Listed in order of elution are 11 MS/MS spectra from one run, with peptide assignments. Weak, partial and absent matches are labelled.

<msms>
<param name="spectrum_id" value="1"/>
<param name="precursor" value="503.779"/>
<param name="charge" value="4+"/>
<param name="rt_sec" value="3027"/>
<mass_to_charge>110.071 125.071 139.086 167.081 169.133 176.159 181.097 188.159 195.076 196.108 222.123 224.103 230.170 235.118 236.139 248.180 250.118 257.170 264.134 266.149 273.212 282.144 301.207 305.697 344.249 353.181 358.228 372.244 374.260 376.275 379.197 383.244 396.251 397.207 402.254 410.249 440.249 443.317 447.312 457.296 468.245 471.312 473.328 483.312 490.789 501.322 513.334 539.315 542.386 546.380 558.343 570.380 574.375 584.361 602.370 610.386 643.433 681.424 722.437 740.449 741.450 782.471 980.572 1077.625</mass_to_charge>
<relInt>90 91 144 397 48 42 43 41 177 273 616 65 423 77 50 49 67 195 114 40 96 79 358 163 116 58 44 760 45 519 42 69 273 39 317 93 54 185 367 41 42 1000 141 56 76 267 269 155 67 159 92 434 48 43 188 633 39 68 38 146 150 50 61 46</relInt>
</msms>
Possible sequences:
1. (+229.16)-AAVVTS(+79.97)PPPTTAPHK(+229.16), 0.85
2. (+229.16)-AAVVT(+79.97)SPPPTTAPHK(+229.16), 0.10
Too few site-determining ions to place the modification firmly.
Molecular formula: C82[13C]8H149N20[15N]2O27P; Explained intensity: 55%; Cleavages seen: 11 of 14
Annotation, taking the likeliest candidate: 110.071 Imm-H; 230.170 cleaved tag; 235.118 PH internal; 257.170 y2 2+; 273.212 a1; 301.207 b1; 305.697 y3 2+; 344.249 a2; 372.244 b2; 376.275 y1; 397.207 PPTT internal; 443.317 a3; 468.245 PPTTA internal; 471.312 b3; 490.789 y7 2+; 513.334 y2; 539.315 y8 2+; 542.386 a4; 570.380 b4; 610.386 y3; 681.424 y4; 740.449 b6-H3PO4; 782.471 y5; 980.572 y7; 1077.625 y8

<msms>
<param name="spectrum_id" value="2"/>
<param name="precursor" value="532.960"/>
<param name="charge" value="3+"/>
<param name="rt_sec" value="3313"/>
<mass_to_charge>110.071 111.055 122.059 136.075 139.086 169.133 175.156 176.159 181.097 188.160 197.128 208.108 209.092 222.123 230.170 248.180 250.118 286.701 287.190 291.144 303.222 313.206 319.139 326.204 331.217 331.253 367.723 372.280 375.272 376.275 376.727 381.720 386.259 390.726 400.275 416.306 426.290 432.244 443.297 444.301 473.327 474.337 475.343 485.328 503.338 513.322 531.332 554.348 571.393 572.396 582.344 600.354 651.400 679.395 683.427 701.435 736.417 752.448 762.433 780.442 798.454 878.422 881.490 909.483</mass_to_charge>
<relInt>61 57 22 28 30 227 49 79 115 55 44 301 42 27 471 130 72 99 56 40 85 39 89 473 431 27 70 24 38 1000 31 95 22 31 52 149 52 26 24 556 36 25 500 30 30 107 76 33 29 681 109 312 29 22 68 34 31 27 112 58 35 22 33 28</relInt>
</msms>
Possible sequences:
1. (+229.16)-TLSS(+79.97)PTEPVK(+229.16), 0.98
Molecular formula: C62[13C]8H120N13[15N]2O24P; Explained intensity: 64%; Cleavages seen: 7 of 9
Annotation: 169.133 PV-CO internal; 197.128 PV internal; 230.170 cleaved tag; 286.701 y3 2+; 303.222 a1; 331.217 b1; 376.275 y1; 416.306 a2; 426.290 b2-H2O; 444.301 b2; 475.343 y2; 503.338 a3; 513.322 b3-H2O; 531.332 b3; 572.396 y3; 600.354 b4-H3PO4; 683.427 y4-H2O; 701.435 y4; 798.454 b6-H3PO4; 878.422 b6-H2O

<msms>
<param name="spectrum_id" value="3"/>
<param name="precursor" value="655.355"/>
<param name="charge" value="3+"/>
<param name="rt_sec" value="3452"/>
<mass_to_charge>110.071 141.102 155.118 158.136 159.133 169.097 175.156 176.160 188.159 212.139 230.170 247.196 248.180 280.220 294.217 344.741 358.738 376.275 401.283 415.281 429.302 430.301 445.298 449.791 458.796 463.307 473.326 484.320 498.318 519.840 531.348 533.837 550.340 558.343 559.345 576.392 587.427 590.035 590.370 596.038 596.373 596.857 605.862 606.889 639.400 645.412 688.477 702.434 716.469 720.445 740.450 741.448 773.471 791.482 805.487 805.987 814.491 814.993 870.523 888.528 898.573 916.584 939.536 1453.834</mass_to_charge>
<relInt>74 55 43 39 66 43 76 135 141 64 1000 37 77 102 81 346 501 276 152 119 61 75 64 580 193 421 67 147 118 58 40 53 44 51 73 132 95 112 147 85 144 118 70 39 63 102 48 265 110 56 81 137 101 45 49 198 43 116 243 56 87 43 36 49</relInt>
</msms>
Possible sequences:
1. (+229.16)-K(+229.16)ELS(+79.97)PAGS(+79.97)ISK(+229.16), 0.99
Molecular formula: C72[13C]12H147N16[15N]3O29P2; Explained intensity: 54%; Cleavages seen: 6 of 10
Annotation: 141.102 PA-CO internal; 169.097 PA internal; 230.170 cleaved tag; 294.217 b1 2+; 358.738 b2 2+; 376.275 y1; 415.281 b3 2+; 445.298 y2-H2O; 449.791 b4-H3PO4 2+; 463.307 y2; 498.318 b5-H3PO4 2+; 533.837 b6-H3PO4 2+; 576.392 y3; 587.427 b1; 645.412 y4-H3PO4; 688.477 a2; 702.434 y5-H3PO4; 716.469 b2; 773.471 y6-H3PO4; 870.523 y7-H3PO4; 898.573 b4-H3PO4

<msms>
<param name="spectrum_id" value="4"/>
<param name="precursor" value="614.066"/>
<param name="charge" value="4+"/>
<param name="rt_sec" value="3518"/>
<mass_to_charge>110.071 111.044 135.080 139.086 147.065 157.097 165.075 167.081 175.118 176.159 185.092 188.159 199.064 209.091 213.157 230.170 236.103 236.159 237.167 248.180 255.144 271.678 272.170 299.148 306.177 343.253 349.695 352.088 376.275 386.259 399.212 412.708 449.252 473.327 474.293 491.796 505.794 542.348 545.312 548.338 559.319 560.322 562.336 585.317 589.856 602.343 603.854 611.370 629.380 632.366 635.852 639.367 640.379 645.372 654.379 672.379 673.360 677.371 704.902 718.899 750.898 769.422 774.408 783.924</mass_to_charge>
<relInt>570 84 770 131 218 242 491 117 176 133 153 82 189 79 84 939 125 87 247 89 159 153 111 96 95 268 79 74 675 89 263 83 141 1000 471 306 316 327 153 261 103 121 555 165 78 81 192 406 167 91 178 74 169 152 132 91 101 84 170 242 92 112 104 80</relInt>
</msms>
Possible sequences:
1. (+229.16)-SERPPTILM(+15.99)TEEPSS(+79.97)PK(+229.16), 0.98
Molecular formula: C97[13C]8H176N23[15N]2O37PS; Explained intensity: 39%; Cleavages seen: 9 of 16
Annotation: 230.170 cleaved tag; 237.167 y2 2+; 271.678 y3-H3PO4 2+; 352.088 PSS(+79.97) internal; 376.275 y1; 412.708 y5 2+; 449.252 b6 2+; 473.327 y2; 505.794 b7 2+; 542.348 y3-H3PO4; 562.336 b8 2+; 585.317 b3-NH3; 602.343 b3; 629.380 y4-H3PO4; 635.852 b9 2+; 673.360 PTILM(+15.99)T internal; 677.371 b10-H2O 2+; 750.898 b11 2+

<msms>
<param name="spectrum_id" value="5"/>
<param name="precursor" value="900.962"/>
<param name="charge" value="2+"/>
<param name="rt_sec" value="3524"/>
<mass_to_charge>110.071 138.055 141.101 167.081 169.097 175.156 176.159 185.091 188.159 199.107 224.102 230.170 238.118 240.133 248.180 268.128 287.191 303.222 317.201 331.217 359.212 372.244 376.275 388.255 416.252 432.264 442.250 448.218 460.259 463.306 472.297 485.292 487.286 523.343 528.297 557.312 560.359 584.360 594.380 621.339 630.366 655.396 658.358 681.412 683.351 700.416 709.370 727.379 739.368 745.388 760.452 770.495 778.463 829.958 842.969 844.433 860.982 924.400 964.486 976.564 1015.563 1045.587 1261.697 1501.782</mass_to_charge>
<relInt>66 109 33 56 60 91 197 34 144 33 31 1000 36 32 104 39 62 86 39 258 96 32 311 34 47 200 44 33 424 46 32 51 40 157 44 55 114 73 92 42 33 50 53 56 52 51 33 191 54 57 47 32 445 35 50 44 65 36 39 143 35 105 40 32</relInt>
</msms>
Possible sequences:
1. (+229.16)-TEPTS(+79.97)PTPSAFK(+229.16), 0.95
2. (+229.16)-TEPTSPT(+79.97)PSAFK(+229.16), 0.05
Too few site-determining ions to place the modification firmly.
Molecular formula: C72[13C]8H128N15[15N]2O27P; Explained intensity: 61%; Cleavages seen: 10 of 11
Annotation, taking the likeliest candidate: 167.081 PS-H2O internal; 185.091 PS internal; 199.107 PT internal; 230.170 cleaved tag; 303.222 a1; 331.217 b1; 376.275 y1; 432.264 a2; 442.250 b2-H2O; 460.259 b2; 523.343 y2; 557.312 b3; 594.380 y3; 630.366 a4; 658.358 b4; 681.412 y4; 727.379 b5-H3PO4; 760.452 y5-H2O; 778.463 y5; 976.564 y7; 1045.587 y8-H3PO4

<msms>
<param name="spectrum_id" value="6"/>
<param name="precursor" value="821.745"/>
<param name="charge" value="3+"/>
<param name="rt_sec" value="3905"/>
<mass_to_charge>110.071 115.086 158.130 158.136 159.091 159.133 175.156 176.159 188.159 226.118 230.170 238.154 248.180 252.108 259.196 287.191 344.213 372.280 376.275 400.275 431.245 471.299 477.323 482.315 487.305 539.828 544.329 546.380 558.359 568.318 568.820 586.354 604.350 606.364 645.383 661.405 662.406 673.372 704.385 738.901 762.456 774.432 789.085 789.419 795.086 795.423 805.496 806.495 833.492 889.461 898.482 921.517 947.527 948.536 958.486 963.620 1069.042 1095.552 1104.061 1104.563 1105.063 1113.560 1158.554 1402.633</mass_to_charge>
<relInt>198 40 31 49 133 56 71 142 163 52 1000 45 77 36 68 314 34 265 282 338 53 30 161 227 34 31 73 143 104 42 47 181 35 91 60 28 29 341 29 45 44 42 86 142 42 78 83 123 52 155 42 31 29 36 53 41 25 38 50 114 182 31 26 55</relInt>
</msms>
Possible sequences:
1. (+229.16)-GLWSTDS(+79.97)AEEDK(+229.16)ETK(+229.16), 0.99
Molecular formula: C95[13C]12H171N21[15N]3O39P; Explained intensity: 58%; Cleavages seen: 12 of 14
Annotation: 159.091 Imm-W; 230.170 cleaved tag; 259.196 a1; 287.191 b1; 372.280 a2; 376.275 y1; 400.275 b2; 477.323 y2; 482.315 y4 2+; 487.305 K(+229.16)E internal; 539.828 y5 2+; 558.359 a3; 586.354 b3; 604.350 y6 2+; 606.364 y3; 704.385 y8 2+; 738.901 y9-H3PO4 2+; 774.432 b5; 789.085 precursor-H3PO4 3+; 789.419 precursor-H3PO4 3+ iso1; 889.461 b6; 958.486 b7-H3PO4; 963.620 y4; 1158.554 b9-H3PO4; 1402.633 b11-H3PO4

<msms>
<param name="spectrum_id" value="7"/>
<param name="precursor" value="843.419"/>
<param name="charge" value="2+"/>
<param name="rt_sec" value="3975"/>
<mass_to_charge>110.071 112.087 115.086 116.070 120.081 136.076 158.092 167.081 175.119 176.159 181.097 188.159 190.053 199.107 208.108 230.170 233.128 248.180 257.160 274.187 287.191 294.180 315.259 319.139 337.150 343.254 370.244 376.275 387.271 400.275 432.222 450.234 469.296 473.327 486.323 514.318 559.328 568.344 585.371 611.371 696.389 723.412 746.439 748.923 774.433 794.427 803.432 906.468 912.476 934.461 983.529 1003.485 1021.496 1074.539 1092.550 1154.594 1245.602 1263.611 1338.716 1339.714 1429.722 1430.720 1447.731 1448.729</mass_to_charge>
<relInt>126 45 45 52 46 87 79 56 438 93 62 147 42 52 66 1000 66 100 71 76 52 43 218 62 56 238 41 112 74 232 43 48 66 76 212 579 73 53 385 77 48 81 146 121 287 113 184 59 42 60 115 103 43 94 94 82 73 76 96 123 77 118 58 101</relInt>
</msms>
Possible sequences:
1. (+229.16)-LGNPYC(+57.02)S(+79.97)PTLVR, 0.99
Molecular formula: C68[13C]4H118N18[15N]O23PS; Explained intensity: 63%; Cleavages seen: 10 of 11
Annotation: 112.087 Imm-R-NH3; 136.076 Imm-Y; 158.092 y1-NH3; 175.119 y1; 181.097 PT-H2O internal; 199.107 PT internal; 230.170 cleaved tag; 257.160 y2-NH3; 274.187 y2; 315.259 a1; 343.254 b1; 370.244 y3-NH3; 387.271 y3; 400.275 b2; 486.323 a3; 514.318 b3; 568.344 y5-NH3; 585.371 y5; 611.371 b4; 746.439 a5; 774.433 b5; 794.427 precursor-H3PO4 2+; 906.468 a6; 934.461 b6; 1003.485 b7-H3PO4; 1074.539 y9-H3PO4; 1245.602 y11-H3PO4

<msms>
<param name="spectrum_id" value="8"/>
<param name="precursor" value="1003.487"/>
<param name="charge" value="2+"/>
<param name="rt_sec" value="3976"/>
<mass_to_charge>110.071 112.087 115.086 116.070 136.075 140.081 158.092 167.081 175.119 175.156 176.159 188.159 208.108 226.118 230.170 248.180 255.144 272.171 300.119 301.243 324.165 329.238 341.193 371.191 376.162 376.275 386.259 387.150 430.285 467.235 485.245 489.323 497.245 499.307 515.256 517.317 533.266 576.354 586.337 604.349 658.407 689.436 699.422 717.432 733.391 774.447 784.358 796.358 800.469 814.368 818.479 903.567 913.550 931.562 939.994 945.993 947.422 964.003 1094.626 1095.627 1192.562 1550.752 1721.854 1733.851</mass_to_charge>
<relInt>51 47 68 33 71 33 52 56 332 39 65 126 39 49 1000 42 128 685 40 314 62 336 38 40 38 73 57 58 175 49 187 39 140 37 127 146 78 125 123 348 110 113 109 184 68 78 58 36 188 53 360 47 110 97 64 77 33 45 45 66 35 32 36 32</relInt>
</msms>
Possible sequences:
1. (+229.16)-VTSSITIYPSDSSS(+79.97)PR, 0.85
2. (+229.16)-VTSSITIYPS(+79.97)DSSSPR, 0.05
Too few site-determining ions to place the modification firmly.
Molecular formula: C80[13C]4H138N20[15N]O33P; Explained intensity: 73%; Cleavages seen: 10 of 15
Annotation, taking the likeliest candidate: 112.087 Imm-R-NH3; 136.075 Imm-Y; 158.092 y1-NH3; 175.119 y1; 230.170 cleaved tag; 255.144 y2-NH3; 272.171 y2; 300.119 PSD internal; 301.243 a1; 329.238 b1; 341.193 y3-H3PO4; 387.150 PSDS internal; 430.285 b2; 489.323 a3; 499.307 b3-H2O; 515.256 y5-H3PO4; 517.317 b3; 576.354 a4; 586.337 b4-H2O; 604.349 b4; 689.436 a5; 699.422 b5-H2O; 717.432 b5; 800.469 b6-H2O; 814.368 y8-H3PO4; 818.479 b6; 903.567 a7; 913.550 b7-H2O; 931.562 b7; 1094.626 b8

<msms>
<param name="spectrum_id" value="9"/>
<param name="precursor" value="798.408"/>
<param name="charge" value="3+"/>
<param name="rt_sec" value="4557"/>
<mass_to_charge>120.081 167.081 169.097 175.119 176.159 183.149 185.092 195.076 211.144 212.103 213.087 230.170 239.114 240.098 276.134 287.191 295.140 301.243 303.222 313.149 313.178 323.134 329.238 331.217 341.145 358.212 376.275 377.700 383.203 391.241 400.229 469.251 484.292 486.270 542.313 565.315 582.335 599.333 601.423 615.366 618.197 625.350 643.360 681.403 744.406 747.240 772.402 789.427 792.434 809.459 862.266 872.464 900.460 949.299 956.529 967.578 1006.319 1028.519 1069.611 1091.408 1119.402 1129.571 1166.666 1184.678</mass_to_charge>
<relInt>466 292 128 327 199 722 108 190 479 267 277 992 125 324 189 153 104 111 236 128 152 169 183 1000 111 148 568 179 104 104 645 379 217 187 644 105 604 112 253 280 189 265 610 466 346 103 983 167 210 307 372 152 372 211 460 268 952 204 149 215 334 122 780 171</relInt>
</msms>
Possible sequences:
1. (+229.16)-TPNTEQQTPLFQVIS(+79.97)PQR, 0.99
Molecular formula: C99[13C]4H167N27[15N]O35P; Explained intensity: 64%; Cleavages seen: 9 of 17
Annotation: 120.081 Imm-F; 175.119 y1; 183.149 PL-CO internal; 211.144 PL internal; 212.103 PN internal; 230.170 cleaved tag; 276.134 FQ internal; 295.140 PNT-H2O internal; 303.222 a1; 313.149 PNT internal; 331.217 b1; 358.212 PLF internal; 383.203 y3-NH3; 400.229 y3; 469.251 y4-H3PO4; 486.270 PLFQ internal; 542.313 b3; 582.335 y5-H3PO4; 615.366 a4; 625.350 b4-H2O; 643.360 b4; 681.403 y6-H3PO4; 744.406 a5; 772.402 b5; 809.459 y7-H3PO4; 872.464 a6; 900.460 b6; 956.529 y8-H3PO4; 1028.519 b7; 1069.611 y9-H3PO4; 1129.571 b8; 1166.666 y10-H3PO4

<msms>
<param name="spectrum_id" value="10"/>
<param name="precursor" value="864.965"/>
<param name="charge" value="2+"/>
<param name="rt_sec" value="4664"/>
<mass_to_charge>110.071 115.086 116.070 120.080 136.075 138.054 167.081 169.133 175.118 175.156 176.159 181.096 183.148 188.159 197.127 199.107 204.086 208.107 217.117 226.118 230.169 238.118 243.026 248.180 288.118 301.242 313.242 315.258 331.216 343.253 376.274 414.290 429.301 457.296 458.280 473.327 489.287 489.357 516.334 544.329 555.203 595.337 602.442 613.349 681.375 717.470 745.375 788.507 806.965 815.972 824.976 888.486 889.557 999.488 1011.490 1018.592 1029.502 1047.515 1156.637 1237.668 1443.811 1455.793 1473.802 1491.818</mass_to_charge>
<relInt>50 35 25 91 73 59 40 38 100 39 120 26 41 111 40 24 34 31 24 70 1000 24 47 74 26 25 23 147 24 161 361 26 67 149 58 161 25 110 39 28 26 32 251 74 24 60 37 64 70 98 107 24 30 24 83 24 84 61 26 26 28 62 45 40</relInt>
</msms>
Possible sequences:
1. (+229.16)-LNSS(+79.97)ETADLLK(+229.16), 0.95
Molecular formula: C66[13C]8H128N15[15N]2O27P; Explained intensity: 55%; Cleavages seen: 10 of 10
Annotation: 230.169 cleaved tag; 288.118 TAD internal; 315.258 a1; 343.253 b1; 376.274 y1; 429.301 a2; 457.296 b2; 489.357 y2; 516.334 a3; 544.329 b3; 602.442 y3; 613.349 b4-H3PO4; 717.470 y4; 788.507 y5; 815.972 precursor-H3PO4 2+; 889.557 y6; 1018.592 y7; 1029.502 b8-H3PO4

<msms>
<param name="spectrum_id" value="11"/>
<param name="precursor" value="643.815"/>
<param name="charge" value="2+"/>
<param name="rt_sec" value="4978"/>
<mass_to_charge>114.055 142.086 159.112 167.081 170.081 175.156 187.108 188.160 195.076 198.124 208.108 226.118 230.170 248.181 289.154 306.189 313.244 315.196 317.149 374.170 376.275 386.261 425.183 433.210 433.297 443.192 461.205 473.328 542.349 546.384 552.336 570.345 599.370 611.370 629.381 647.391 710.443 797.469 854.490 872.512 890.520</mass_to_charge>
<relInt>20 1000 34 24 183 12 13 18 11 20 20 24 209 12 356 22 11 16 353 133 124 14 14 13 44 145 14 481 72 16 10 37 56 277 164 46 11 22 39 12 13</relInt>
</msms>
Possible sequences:
1. (+42.01)-VTQES(+79.97)MLK(+229.16), 0.80
Annotation: 142.086 b1; 230.170 cleaved tag; 376.275 y1

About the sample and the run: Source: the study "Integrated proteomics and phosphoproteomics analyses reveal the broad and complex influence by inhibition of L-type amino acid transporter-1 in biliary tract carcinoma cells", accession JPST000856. Source species: Homo sapiens. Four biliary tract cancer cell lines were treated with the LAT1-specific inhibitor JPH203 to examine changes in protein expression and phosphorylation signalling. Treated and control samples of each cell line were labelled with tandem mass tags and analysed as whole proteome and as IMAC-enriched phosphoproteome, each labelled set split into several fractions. Recorded for this sample: strain: KKU-100; material: biliary tract cancer cells; extract: IMAC phosphopeptide enrichment. Digest: trypsin. The spectra were recorded on Q Exactive.